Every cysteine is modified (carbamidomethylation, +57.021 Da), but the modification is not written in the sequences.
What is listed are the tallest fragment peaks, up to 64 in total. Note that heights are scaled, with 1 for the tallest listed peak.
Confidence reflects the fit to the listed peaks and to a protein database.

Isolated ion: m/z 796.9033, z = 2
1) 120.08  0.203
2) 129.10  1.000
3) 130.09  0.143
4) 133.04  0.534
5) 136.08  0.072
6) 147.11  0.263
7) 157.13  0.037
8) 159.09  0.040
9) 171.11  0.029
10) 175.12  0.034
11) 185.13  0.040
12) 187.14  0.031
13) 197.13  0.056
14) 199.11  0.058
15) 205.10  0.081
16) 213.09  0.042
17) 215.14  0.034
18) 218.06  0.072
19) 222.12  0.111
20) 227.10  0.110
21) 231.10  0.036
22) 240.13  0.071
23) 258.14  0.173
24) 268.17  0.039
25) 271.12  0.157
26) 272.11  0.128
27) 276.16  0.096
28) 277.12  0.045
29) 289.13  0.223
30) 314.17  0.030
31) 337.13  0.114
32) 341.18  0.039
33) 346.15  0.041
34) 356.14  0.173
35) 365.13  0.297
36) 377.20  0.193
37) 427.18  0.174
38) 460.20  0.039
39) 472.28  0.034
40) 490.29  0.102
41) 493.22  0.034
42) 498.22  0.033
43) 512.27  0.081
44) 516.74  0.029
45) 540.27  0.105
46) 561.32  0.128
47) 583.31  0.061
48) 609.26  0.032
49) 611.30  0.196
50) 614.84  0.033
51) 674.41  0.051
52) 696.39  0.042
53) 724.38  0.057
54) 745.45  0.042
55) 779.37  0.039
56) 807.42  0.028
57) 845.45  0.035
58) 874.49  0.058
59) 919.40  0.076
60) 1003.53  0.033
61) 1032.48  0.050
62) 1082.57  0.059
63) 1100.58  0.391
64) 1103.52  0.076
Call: FGCKPEEALALTEK
Chance of being right: 99%
Chemical formula: C70H113N17O23S | Calculated monoisotopic mass: 1591.7916 Da | Mass error: +0.3 ppm | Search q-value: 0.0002 | Protein match: Pyridoxal phosphate homeostasis protein (TDE_2315, Q73KA4)
Annotation: y1-H2O at 129.10; immonium C(cam) at 133.04; y10 at 1100.58; b3 at 365.13; y1 at 147.11; int CK at 289.13; immonium F at 120.08; int PEEALA at 611.30; y3 at 377.20; int PEEA at 427.18; y2-H2O at 258.14; int PEE at 356.14; y1-NH3 at 130.09; y5 at 561.32; a3 at 337.13; int PE at 227.10; int PEEAL at 540.27; y4 at 490.29; y2 at 276.16; b2 at 205.10; b10 at 1103.52; b8 at 919.40; int GC at 218.06; y10-H2O at 1082.57; int PE-CO at 199.11; y8 at 874.49; int LT-H2O at 197.13; y6 at 674.41; b9 at 1032.48; y7 at 745.45; int TE-H2O at 213.09; int GCK at 346.15; int AL at 185.13; b8^2+ at 460.20; int AL-CO at 157.13; int TE at 231.10; int LT at 215.14; y4-H2O at 472.28; b4 at 493.22; y11^2+ at 614.84; y9 at 1003.53; int LT-CO at 187.14; int EAL at 314.17; b9^2+ at 516.74

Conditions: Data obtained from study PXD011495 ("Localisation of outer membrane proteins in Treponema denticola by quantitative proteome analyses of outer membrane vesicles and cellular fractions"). The sample material stems from Treponema denticola ATCC 35405. Sample details: strain: ATCC 35405. The protease here was trypsin. Instrument used: Q Exactive.